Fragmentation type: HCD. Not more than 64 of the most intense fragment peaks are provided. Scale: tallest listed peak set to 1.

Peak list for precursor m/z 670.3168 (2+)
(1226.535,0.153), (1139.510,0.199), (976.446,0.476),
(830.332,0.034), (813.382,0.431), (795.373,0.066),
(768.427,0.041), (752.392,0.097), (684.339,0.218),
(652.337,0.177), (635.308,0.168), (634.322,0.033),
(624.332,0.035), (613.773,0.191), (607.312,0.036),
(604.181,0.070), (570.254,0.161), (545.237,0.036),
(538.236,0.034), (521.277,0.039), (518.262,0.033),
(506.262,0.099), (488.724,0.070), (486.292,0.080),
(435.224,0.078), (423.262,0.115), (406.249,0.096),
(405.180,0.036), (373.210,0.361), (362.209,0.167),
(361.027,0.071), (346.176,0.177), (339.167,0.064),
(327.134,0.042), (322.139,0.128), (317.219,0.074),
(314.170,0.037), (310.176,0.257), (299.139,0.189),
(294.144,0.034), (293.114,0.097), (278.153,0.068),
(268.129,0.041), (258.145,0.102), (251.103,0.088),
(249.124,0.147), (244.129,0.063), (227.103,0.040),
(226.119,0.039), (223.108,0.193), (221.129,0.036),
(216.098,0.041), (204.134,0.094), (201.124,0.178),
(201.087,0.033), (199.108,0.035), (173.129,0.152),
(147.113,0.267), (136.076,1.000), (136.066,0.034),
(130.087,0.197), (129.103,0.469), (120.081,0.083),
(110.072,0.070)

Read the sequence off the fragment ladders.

The neutral mass of the precursor (m/z 670.3168, 2+) is 1338.619 Da.

Stepping through the y ions from the C-terminus, beginning from water plus a proton (19.018):
y1 147.113: +128.095 = K
y2 278.153: +131.040 = M
y3 406.249: +128.096 = K
y4 521.277: +115.028 = D
y5 684.339: +163.062 = Y
y6 813.382: +129.043 = E
y7 976.446: +163.064 = Y
y8 1139.510: +163.064 = Y
y9 1226.535: +87.025 = S
The gap from the last y ion to the whole peptide (MH+) is 113.09, which corresponds to L/I

For the matched peptide, LSYYEYDKMK, the calculated mass is 1338.617 Da. The mass differences alone cannot distinguish L from I.

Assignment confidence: 0.99
Assignments: y1 = 147.113, y2 = 278.153, y3 = 406.249, y4 = 521.277, y5 = 684.339, y6 = 813.382, y7 = 976.446, y7++ = 488.724, y8 = 1139.510, y8++ = 570.254, y9 = 1226.535, y9++ = 613.773, b2 = 201.124, y1-H2O = 129.103, y1-NH3 = 130.087, y6-H2O = 795.373, b3-H2O = 346.176, a2 = 173.129, int. SY-CO = 223.108, int. DK = 244.129, int. SY = 251.103, int. YE = 293.114, int. YY-CO = 299.139, int. YY = 327.134, int. YDKM = 538.236, imm. Y = 136.076